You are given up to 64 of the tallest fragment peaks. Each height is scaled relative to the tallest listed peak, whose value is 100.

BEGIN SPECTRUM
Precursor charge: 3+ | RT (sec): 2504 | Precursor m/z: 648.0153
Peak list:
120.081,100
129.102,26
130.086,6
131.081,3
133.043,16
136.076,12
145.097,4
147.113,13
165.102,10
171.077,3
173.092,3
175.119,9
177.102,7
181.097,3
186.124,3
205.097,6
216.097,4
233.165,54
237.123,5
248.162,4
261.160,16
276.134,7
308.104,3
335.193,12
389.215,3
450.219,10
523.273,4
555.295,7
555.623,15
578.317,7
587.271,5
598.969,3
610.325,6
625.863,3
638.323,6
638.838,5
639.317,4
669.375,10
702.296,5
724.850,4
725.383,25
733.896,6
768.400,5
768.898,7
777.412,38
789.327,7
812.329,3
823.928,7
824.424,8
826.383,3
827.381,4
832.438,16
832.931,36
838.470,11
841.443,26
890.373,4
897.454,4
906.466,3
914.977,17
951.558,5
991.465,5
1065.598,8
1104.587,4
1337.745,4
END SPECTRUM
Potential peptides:
  LFQSESGKNLLFKDSTK, probability 99%
Molecular formula: C87H140N22O28 | Calculated monoisotopic mass: 1941.0207 Da | Cleavages seen: 15 of 16 | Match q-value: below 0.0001 | Measured neutral mass: 1941.024 Da | Order taken from the database: G7-K8
Fragment ions: 120.08 [Imm-F] | 129.10 [y1-H2O] | 130.09 [y1-NH3] | 147.11 [y1] | 186.12 [internal GK] | 216.10 [internal QS] | 233.17 [a2] | 248.16 [y2] | 261.16 [b2] | 276.13 [internal FQ] | 335.19 [y3] | 389.22 [b3] | 450.22 [y4] | 578.32 [y5] | 625.86 [y11^2] | 669.38 [y12^2] | 725.38 [y6] | 733.90 [y13^2] | 768.40 [y14-H2O^2] | 768.90 [y14-NH3^2] | 777.41 [y14^2] | 832.44 [y15-H2O^2] | 832.93 [y15-NH3^2] | 838.47 [y7] | 841.44 [y15^2] | 906.47 [y16-NH3^2] | 914.98 [y16^2] | 951.56 [y8] | 1065.60 [y9] | 1337.75 [y12]

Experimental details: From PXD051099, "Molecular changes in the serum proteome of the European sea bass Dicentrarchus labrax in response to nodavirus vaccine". The sample under study is from Dicentrarchus labrax. Sample conditions: material: blood serum. Protein cleavage by trypsin. Acquisition instrument: Orbitrap Exploris 480.